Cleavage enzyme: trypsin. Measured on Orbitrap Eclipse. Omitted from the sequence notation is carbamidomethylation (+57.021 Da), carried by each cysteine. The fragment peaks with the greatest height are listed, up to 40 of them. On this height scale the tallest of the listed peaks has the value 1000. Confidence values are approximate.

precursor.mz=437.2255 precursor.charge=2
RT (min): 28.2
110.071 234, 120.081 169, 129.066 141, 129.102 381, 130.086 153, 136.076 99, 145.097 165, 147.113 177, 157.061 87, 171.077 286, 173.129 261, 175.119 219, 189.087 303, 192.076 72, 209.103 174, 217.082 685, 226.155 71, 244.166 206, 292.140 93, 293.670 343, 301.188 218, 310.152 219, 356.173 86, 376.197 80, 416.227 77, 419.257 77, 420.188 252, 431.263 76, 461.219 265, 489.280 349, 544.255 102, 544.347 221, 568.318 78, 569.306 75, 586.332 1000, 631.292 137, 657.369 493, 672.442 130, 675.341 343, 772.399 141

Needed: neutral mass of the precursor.
872.436 Da, obtained as 2 × (m/z − 1.00728).

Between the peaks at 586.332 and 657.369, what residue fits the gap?
Taking the difference yields 71.037, in agreement with alanine (A), residue mass 71.037.

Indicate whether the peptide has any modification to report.
None.

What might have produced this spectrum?
TDAPSNLR (very strong)

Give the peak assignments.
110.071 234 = ?, 120.081 169 = ?, 129.066 141 = ?, 129.102 381 = ?, 130.086 153 = ?, 136.076 99 = ?, 145.097 165 = ?, 147.113 177 = ?, 157.061 87 = ?, 171.077 286 = ?, 173.129 261 = ?, 175.119 219 = y1+, 189.087 303 = a2+, 192.076 72 = ?, 209.103 174 = ?, 217.082 685 = b2+, 226.155 71 = ?, 244.166 206 = ?, 292.140 93 = ?, 293.670 343 = y5++, 301.188 218 = ?, 310.152 219 = ?, 356.173 86 = ?, 376.197 80 = ?, 416.227 77 = ?, 419.257 77 = ?, 420.188 252 = ?, 431.263 76 = ?, 461.219 265 = ?, 489.280 349 = y4+, 544.255 102 = ?, 544.347 221 = ?, 568.318 78 = y5-H2O+, 569.306 75 = y5-NH3+, 586.332 1000 = y5+, 631.292 137 = ?, 657.369 493 = y6+, 672.442 130 = ?, 675.341 343 = ?, 772.399 141 = y7+

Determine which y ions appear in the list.
y1, y4, y5, y6 and y7.

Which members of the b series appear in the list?
b2.

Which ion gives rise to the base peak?
Peak m/z 586.332 -> y5+: the last 5 residues (PSNLR), charge 1+.